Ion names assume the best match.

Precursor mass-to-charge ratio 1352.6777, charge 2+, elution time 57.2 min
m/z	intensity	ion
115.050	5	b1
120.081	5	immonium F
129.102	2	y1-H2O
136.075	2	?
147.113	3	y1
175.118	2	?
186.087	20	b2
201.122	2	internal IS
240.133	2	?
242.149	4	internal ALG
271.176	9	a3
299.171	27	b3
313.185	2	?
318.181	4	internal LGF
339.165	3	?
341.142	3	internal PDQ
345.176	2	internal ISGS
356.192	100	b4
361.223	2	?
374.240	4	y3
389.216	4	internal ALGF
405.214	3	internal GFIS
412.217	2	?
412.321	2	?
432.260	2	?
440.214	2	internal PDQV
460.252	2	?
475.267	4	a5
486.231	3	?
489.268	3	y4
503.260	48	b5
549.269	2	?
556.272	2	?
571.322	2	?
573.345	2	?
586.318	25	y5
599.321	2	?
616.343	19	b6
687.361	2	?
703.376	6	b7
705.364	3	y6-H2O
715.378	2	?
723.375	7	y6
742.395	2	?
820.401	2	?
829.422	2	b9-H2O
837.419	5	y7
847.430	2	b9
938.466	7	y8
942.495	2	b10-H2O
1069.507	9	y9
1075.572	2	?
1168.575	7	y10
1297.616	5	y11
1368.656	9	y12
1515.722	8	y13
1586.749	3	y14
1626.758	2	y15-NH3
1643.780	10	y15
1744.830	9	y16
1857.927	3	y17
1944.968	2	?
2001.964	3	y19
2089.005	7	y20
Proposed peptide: [Carbamyl]-AALGFISGSLTGAFAEVMTNHPDQVK
Assignment confidence: good, 90%
Elemental formula: C119H186N32O38S | Mass error: +3.0 ppm | Cleavages seen: 23 of 25 | Precursor neutral mass: 2703.341 Da | Residues whose order the peaks leave open: G8-S9, Q24-V25

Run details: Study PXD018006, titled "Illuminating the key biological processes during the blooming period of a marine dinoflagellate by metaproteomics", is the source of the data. Biological source: Prorocentrum donghaiense. Metaproteomic comparison of field-collected cells of the bloom-forming marine dinoflagellate Prorocentrum donghaiense at non-bloom, mid-bloom and late-bloom stages, asking how high biomass growth is sustained under low CO2 and inorganic nutrients. The deposited runs appear to be high-pH fractions of peptide samples. The sample: material: cells (field phytoplankton); setting: coastal sea, dinoflagellate bloom area; extract: tryptic peptides, high-pH reversed-phase fraction. Digestion protease: trypsin. Instrument and fragmentation method: Q Exactive HF, HCD.